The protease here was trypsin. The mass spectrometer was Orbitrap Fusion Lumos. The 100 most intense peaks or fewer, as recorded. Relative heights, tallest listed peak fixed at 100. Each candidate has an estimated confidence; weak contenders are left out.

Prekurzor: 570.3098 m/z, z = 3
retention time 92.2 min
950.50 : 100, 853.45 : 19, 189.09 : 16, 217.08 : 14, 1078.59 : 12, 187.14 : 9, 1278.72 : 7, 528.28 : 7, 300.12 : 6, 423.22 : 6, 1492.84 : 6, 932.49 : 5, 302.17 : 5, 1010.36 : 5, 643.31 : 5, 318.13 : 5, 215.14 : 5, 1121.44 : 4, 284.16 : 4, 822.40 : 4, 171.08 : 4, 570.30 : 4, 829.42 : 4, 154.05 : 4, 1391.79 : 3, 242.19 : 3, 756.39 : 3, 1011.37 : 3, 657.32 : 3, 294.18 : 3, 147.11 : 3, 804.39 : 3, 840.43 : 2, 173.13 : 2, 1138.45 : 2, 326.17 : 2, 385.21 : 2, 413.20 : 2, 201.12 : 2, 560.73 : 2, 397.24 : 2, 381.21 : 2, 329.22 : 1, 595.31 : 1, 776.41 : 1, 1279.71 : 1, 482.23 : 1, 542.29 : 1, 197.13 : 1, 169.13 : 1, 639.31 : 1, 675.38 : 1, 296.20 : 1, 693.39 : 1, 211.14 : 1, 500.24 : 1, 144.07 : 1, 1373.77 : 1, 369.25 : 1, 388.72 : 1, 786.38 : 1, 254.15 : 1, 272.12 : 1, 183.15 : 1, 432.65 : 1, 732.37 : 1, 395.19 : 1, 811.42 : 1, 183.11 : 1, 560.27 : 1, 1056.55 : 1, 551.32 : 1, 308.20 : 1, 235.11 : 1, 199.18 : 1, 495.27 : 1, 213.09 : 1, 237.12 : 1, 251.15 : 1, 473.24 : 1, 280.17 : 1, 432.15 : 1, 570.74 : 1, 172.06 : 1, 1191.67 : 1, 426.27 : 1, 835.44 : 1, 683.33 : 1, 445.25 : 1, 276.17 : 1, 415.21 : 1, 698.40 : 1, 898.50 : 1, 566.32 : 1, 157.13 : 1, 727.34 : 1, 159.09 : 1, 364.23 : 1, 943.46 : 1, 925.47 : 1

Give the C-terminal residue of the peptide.
Lysine, i.e. K.

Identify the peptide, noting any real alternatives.
SETLSLKPPLDFSFK (0.99)

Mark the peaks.
y1 147.11
internal LS-28 173.13
internal LS-18 183.11
internal PL-28 183.15
internal TL-28 187.14
a2 189.09
internal TL-18 197.13
internal LS 201.12
internal PL 211.14
internal TL 215.14
b2 217.08
internal LK 242.19
y2-18 276.17
internal TLS-18 284.16
y2 294.18
b3-18 300.12
internal TLS 302.17
internal PPL 308.20
b3 318.13
internal PLD 326.17
internal SLK 329.22
y3 381.21
b4-18 413.20
internal PPLD 423.22
internal SLKP 426.27
b5-18 500.24
y4 528.28
y5 643.31
internal PPLDFS 657.32
y6 756.39
y7-18 835.44
y7 853.45
y8-18 932.49
y8 950.50
y9 1078.59
y10 1191.67
y11 1278.72
y12-18 1373.77
y12 1391.79
y13 1492.84
Probably co-isolated: LLHESLM[+15.9949]LVTALNPHIGYDK (4+), giving b3 364.23, y4 482.23, y5 595.31, b6 693.39, y7 829.42, b7 840.43, y8 943.46, y9 1056.55